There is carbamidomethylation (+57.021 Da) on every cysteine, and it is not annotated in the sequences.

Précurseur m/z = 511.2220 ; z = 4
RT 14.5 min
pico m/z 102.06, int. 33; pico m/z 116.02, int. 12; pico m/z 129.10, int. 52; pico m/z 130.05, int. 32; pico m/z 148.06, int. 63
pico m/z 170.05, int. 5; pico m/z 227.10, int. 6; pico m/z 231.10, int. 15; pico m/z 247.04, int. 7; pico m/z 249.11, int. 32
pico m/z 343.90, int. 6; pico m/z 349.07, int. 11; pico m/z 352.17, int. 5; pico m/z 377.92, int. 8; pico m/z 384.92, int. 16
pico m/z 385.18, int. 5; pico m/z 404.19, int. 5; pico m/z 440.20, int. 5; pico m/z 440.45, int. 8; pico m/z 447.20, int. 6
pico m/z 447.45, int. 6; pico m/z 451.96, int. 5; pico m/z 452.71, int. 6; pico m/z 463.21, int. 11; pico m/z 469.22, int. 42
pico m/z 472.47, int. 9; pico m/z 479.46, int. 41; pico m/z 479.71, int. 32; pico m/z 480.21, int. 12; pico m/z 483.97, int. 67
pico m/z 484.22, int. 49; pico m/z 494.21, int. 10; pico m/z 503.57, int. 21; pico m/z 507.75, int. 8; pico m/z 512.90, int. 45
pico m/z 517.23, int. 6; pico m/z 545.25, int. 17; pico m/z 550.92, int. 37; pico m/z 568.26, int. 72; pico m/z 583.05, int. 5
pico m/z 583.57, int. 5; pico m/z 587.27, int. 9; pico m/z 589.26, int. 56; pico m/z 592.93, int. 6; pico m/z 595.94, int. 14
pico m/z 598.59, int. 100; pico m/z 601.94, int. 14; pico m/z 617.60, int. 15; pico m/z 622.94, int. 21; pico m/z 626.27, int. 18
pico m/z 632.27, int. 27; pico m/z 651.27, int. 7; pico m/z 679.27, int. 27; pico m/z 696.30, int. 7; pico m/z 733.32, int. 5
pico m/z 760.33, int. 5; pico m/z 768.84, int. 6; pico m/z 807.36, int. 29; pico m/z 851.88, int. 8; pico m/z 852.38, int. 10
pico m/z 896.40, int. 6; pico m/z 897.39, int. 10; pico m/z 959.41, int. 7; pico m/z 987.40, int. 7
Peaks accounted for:
102.06: imm E
130.05: y1-H2O
148.06: y1
231.10: y2-H2O
249.11: y2
404.19: b6(2+)
452.71: b7(2+)
469.22: b11(3+)
512.90: b12(3+)
517.23: b8(2+)
545.25: b13(3+)
598.59: b14(3+)
632.27: b15(3+)
651.27: a5
679.27: b5
760.33: b12-NH3(2+)
768.84: b12(2+)
807.36: b6
897.39: b14(2+)
Best candidate: TRCCTKPESERMPCTE
Probability correct: 99%
Modifications: only the fixed ones
Molecular formula: C78H132N26O30S4
Monoisotopic mass: 2040.8486 Da
Error: +5.1 ppm
Explained intensity: 40%
Backbone bonds with an ion: 9 of 15
Neutral mass: 2040.859 Da

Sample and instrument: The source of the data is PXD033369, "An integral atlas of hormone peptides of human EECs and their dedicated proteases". organism=Homo sapiens. Sample details: genotype: wild type. Protease treatment was omitted before the peptides were measured. Data were collected on Orbitrap Exploris 480.